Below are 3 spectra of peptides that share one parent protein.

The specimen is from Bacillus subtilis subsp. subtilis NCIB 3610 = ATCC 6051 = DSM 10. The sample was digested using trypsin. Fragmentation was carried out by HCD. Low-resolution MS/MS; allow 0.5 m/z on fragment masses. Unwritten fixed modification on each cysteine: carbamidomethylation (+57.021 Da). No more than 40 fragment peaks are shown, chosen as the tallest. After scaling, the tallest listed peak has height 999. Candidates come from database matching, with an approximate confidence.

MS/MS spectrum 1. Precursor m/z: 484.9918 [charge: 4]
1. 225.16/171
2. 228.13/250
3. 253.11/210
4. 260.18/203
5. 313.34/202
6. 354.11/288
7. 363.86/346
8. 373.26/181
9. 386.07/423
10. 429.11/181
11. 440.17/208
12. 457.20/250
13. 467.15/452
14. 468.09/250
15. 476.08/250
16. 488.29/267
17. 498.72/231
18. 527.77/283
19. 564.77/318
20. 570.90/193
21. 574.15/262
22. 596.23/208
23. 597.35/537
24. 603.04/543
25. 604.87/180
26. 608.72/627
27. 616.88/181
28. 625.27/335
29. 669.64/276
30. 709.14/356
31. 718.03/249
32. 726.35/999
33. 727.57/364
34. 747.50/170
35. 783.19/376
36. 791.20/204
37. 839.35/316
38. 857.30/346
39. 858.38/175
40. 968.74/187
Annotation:
260.18 → y2
373.26 → y3
488.29 → y4
625.27 → y5
313.34 → y5++
726.35 → y6
363.86 → y6++
857.30 → y7
429.11 → y7++
747.50 → y12++
498.72 → y12+++
791.20 → y13++
527.77 → y13+++
570.90 → y14+++
608.72 → y15+++
228.13 → b2
783.19 → b13++
597.35 → b10-H2O++
839.35 → b7 or b14++
858.38 → y7 isotope
Likeliest peptide: LNESHEELQMTHDLLK (almost certain, 99%)

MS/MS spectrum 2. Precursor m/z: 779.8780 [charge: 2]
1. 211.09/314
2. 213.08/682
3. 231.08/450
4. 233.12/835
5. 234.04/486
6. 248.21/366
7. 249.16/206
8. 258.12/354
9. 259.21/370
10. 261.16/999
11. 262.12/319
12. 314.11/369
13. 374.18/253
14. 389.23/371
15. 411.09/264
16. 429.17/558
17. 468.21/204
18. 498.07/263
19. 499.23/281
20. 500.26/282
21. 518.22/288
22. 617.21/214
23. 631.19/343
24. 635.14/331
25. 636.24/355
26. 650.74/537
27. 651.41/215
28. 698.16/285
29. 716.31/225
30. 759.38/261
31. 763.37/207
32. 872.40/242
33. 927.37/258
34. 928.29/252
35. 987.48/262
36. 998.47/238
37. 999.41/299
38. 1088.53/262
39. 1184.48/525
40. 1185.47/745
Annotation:
389.23 → y3
518.22 → y4
631.19 → y5
759.38 → y6
872.40 → y7
987.48 → y8
1088.53 → y9
650.74 → y11++
259.21 → b2
500.26 → y4-H2O
231.08 → a2
Likeliest peptide: EEPDTDLQLELEK (almost certain, 99%)

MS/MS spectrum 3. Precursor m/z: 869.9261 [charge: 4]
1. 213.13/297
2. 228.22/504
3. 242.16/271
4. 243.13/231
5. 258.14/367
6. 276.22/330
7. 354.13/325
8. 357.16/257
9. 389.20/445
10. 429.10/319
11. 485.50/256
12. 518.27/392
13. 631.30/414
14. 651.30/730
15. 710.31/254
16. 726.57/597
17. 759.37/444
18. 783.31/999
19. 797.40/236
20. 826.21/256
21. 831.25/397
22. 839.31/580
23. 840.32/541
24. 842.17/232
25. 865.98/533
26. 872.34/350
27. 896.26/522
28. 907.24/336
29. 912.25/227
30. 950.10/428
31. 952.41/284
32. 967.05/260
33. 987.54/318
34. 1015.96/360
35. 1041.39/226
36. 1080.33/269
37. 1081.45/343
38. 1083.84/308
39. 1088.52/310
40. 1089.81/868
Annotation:
276.22 → y2
389.20 → y3
518.27 → y4
631.30 → y5
759.37 → y6
872.34 → y7
987.54 → y8
1088.52 → y9
1083.84 → y27+++
228.22 → b2
357.16 → b3
710.31 → b6
952.41 → b8
783.31 → b13++
896.26 → b15++
726.57 → b18+++
797.40 → b20+++
839.31 → b7 or b14++
Likeliest peptide: LNESHEELQMTHDLLKEEPDTDLQLELEK (almost certain, 99%)

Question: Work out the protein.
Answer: Peptide chain release factor 2 (prfB, P28367).

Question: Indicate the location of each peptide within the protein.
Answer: LNESHEELQMTHDLLK (72-87), LNESHEELQMTHDLLKEEPDTDLQLELEK (72-100), EEPDTDLQLELEK (88-100).

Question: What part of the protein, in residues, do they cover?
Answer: They cover 8% of the protein, 29 of its 366 residues.